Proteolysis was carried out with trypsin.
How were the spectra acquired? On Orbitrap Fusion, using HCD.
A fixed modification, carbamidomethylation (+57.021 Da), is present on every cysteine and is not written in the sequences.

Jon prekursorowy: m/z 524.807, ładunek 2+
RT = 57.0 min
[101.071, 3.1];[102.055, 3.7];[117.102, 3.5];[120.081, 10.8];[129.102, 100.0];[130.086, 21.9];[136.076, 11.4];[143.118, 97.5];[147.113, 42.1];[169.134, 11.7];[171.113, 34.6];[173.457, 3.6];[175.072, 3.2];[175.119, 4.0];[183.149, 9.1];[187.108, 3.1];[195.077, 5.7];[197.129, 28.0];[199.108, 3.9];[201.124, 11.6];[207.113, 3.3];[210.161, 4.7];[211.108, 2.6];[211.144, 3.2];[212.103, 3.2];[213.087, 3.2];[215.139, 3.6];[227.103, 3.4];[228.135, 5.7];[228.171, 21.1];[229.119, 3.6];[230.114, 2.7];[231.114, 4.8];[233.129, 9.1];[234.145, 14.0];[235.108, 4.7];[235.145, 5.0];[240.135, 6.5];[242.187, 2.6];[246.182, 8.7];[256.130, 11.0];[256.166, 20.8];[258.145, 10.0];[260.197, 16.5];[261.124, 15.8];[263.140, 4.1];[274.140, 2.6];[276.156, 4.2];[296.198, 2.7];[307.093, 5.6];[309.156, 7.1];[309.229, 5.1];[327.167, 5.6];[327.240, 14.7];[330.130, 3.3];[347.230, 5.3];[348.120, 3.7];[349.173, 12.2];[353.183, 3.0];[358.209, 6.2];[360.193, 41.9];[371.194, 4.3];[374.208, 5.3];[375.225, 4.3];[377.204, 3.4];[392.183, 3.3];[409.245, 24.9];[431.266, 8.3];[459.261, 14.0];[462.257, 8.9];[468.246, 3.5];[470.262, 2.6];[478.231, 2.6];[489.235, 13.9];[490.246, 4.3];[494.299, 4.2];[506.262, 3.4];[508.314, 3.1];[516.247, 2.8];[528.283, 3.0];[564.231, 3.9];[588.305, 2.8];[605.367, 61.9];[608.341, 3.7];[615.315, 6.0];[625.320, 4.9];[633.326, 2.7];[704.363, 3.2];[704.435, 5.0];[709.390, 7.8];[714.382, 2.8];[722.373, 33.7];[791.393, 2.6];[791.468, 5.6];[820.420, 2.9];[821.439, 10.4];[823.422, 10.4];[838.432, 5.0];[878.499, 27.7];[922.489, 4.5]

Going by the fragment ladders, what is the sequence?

The precursor at m/z 524.807 with charge 2+ has a neutral mass of 1047.599 Da.

y series from the C-terminal end, starting value H2O + H+ (19.018):
y1 147.113: +128.095 = K
y2 246.182: +99.069 = V
y3 409.245: +163.063 = Y
y4 508.314: +99.069 = V
y5 605.367: +97.053 = P
y6 704.435: +99.068 = V
y7 791.468: +87.033 = S
y8 878.499: +87.031 = S
Beyond the last y ion, up to the whole peptide (MH+): 170.11 = a gap (could be A + V, or G + L/I, in either order)

Starting from a proton (1.007), the b series reads from the N-terminus:
b2 171.113: +170.106 = a gap (could be A + V, or G + L/I, in either order)
b3 258.145: +87.032 = S

That gives [170.106]SSVPVYVK; these steps do not settle the rest.

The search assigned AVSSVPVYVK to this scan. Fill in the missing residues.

170.106 Da is AV, whose residues add up to 170.106.
Total: 1047.596 Da calculated, 1047.599 Da from the precursor.

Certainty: 99%
Peak labels:
* 147.113 = y1+
* 246.182 = y2+
* 409.245 = y3+
* 508.314 = y4+
* 605.367 = y5+
* 704.435 = y6+
* 791.468 = y7+
* 878.499 = y8+
* 171.113 = b2+
* 258.145 = b3+
* 129.102 = y1-H2O+
* 130.086 = y1-NH3+
* 228.171 = y2-H2O+
* 240.135 = b3-H2O+
* 327.167 = b4-H2O+
* 143.118 = a2+
* 256.130 = internal VSS-H2O
* 274.140 = internal VSS
* 296.198 = internal VPV
* 360.193 = internal PVY
* 371.194 = internal SSVP
* 459.261 = internal VPVY
* 136.076 = immonium Y
Likely interfering peptide: NPETNFSLK, charge 2, m/z 525.27; its peaks: b2+ 212.103, y2+ 260.197, y3+ 347.230, y4+ 494.299, y5+ 608.341, y6+ 709.390, y7+ 838.432